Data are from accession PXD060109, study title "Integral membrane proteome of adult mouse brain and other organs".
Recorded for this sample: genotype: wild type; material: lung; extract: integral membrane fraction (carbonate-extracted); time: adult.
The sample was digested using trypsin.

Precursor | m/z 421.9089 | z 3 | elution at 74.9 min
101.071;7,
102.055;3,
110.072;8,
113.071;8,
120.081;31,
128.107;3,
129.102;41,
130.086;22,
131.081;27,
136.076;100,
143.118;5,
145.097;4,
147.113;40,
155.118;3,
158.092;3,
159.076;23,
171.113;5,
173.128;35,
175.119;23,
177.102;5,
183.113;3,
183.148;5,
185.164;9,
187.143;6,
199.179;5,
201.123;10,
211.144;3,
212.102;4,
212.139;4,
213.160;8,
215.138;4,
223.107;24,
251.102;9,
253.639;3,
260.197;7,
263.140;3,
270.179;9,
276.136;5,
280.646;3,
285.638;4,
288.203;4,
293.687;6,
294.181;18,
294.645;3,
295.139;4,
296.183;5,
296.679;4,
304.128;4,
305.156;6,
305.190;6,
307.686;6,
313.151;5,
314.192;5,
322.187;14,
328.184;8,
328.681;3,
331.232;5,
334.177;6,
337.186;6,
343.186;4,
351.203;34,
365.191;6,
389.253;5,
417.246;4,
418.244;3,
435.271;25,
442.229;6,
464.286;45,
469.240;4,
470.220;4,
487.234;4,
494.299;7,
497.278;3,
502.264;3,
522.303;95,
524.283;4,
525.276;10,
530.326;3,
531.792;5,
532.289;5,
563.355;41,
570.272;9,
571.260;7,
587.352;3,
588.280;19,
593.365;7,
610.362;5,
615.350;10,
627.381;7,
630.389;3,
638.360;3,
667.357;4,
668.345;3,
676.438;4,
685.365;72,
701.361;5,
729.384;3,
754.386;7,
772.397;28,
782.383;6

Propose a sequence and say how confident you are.
* M(ox)KPNTLVLGFK (99%)

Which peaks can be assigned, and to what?
m/z 120.08: immonium F
m/z 129.10: y1-H2O
m/z 130.09: y1-NH3
m/z 147.11: y1
m/z 212.14: b2-CH4SO
m/z 270.18: internal-VLG
m/z 276.14: b2
m/z 285.64: b5-H2O^2+
m/z 294.18: y2
m/z 294.65: b5^2+
m/z 295.14: internal-PNT-H2O
m/z 313.15: internal-PNT
m/z 334.18: y3-NH3
m/z 351.20: y3
m/z 417.25: internal-VLGF
m/z 464.29: y4
m/z 487.23: b4
m/z 524.28: b5-CH4SO
m/z 563.36: y5
m/z 570.27: b5-H2O
m/z 588.28: b5
m/z 676.44: y6
m/z 701.36: b6

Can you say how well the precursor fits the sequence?
The calculated value is m/z 421.9092, and the resulting error is -0.6 ppm.

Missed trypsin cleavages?
Zero missed sites.

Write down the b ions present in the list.
b2, b4, b5 and b6.